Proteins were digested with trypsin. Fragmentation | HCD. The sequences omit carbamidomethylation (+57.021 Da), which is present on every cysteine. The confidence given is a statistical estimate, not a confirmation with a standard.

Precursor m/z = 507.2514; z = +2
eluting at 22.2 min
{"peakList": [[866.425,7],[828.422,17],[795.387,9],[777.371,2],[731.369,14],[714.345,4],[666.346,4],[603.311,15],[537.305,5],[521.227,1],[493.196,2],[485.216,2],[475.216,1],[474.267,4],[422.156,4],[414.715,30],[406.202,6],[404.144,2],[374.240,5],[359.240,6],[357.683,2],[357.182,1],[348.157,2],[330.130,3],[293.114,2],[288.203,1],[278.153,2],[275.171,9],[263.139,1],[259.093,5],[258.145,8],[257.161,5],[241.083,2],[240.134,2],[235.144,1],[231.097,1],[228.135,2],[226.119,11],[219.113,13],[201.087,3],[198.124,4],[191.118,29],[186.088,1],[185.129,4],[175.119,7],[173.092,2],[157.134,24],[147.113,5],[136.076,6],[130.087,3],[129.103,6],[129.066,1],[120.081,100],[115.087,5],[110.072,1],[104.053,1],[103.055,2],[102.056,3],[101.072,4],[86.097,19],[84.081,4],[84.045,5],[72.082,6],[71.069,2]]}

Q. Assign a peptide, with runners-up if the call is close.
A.
- FAEEYVQK - 99%

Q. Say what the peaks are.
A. 72.08 = immonium V, 84.05 = immonium E-H2O, 84.08 = immonium K-NH3, 101.07 = immonium Q, 102.06 = immonium E, 120.08 = immonium F, 129.10 = y1-H2O, 130.09 = y1-NH3, 136.08 = immonium Y, 147.11 = y1, 173.09 = internal-AE-CO, 191.12 = a2, 201.09 = internal-AE, 219.11 = b2, 228.14 = internal-VQ, 231.10 = internal-EE-CO, 235.14 = internal-YV-CO, 241.08 = internal-EE-H2O, 257.16 = y2-H2O, 258.15 = y2-NH3, 259.09 = internal-EE, 263.14 = internal-YV, 275.17 = y2, 293.11 = internal-EY, 330.13 = internal-AEE, 348.16 = b3, 374.24 = y3, 404.14 = internal-EEY-H2O, 422.16 = internal-EEY, 493.20 = internal-AEEY, 521.23 = internal-EEYV, 537.31 = y4, 666.35 = y5, 777.37 = y6-H2O, 795.39 = y6, 866.43 = y7
Looks chimeric with: AIPQEDAIR (2+), giving 175.12 = y1, 185.13 = b2, 288.20 = y2, 359.24 = y3, 474.27 = y4, 603.31 = y5, 731.37 = y6, 828.42 = y7